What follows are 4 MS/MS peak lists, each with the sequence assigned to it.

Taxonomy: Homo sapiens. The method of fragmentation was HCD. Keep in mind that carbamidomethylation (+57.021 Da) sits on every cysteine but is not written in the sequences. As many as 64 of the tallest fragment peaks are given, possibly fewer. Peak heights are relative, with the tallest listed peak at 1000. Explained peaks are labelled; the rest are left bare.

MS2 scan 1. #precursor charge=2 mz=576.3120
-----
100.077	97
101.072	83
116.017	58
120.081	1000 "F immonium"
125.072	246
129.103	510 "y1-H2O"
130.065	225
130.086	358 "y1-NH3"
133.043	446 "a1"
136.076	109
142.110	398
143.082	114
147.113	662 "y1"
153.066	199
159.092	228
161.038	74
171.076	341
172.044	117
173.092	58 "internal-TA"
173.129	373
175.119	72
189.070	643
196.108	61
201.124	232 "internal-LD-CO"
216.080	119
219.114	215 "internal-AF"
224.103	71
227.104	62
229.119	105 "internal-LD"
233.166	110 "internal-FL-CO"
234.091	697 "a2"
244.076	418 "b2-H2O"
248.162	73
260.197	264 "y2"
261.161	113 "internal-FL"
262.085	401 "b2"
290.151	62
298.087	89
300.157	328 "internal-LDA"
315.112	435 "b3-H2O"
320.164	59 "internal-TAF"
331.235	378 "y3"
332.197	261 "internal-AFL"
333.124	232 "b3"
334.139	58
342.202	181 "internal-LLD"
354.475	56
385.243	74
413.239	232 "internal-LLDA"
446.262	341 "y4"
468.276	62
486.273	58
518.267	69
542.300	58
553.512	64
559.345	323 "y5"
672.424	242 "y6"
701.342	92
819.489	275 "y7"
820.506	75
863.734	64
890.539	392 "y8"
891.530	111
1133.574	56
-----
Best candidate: CTAFLLDALK
Probability: 0.99
Lower-ranked matches: none
Theoretical neutral mass: 1150.6056 Da; Mass error: +3.3 ppm; Observed mass: 1150.609 Da

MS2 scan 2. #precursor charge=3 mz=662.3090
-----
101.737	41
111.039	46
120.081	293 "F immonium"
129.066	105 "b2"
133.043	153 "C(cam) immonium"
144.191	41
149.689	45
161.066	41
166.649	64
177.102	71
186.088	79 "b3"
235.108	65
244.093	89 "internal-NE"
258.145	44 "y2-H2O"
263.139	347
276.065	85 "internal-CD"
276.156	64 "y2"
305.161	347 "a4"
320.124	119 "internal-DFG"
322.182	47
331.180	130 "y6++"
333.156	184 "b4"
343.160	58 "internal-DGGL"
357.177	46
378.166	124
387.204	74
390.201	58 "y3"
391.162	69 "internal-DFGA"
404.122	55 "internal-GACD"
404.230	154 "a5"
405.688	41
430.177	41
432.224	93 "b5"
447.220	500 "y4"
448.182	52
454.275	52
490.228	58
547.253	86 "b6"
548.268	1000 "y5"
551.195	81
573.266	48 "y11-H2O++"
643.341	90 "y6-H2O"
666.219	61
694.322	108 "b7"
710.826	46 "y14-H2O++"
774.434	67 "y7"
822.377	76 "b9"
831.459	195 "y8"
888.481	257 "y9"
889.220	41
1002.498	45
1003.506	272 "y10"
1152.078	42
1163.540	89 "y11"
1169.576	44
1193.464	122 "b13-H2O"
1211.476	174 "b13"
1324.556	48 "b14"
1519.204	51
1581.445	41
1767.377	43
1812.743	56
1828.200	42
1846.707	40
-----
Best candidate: AGGFVDFGACDGGLLTGNEK
Probability: 0.99
Lower-ranked matches: none
Theoretical neutral mass: 1983.8996 Da; Mass error: +2.8 ppm; Observed mass: 1983.905 Da

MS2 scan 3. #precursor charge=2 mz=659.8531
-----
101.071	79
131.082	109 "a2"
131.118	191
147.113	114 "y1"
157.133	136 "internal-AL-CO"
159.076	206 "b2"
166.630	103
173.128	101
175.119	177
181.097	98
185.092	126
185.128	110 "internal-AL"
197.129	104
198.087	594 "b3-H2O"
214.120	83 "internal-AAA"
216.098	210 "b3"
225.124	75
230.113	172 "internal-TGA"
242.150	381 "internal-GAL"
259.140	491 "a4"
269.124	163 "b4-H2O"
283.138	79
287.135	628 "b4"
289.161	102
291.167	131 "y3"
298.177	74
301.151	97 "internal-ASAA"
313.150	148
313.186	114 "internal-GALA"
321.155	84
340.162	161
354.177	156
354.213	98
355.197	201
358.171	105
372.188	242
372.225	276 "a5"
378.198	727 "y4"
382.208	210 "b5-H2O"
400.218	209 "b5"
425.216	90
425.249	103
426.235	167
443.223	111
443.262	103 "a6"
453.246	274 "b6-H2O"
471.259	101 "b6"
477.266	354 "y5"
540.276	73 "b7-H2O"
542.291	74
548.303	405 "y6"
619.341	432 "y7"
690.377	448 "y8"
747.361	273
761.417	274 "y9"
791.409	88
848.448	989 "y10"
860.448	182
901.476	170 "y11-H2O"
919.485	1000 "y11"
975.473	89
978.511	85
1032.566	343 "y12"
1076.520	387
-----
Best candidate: GTGALASAAAAVSGSK
Probability: 0.99
Lower-ranked matches: none
Theoretical neutral mass: 1317.6888 Da; Mass error: +2.1 ppm; Observed mass: 1317.692 Da

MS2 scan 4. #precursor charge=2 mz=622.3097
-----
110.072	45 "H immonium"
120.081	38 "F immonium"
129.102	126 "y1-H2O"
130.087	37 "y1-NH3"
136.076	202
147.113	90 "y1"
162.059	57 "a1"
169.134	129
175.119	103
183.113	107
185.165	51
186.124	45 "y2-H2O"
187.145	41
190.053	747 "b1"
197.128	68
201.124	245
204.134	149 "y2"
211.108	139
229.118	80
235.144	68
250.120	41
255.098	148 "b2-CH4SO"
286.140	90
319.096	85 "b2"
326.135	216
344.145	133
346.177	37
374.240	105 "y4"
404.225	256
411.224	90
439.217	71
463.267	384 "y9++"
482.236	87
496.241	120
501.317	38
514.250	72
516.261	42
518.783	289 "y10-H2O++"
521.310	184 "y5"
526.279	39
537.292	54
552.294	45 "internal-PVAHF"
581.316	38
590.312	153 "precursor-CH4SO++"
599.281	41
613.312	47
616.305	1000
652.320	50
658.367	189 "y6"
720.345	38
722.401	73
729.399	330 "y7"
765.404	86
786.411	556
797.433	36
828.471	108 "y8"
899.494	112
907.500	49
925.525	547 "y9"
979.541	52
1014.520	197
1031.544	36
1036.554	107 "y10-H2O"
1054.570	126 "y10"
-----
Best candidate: [+42.0106]-M[+15.9949]EPVAHFGLGK
Probability: 0.99
Lower-ranked matches: none
Theoretical neutral mass: 1242.6067 Da; Mass error: -1.5 ppm; Observed mass: 1242.605 Da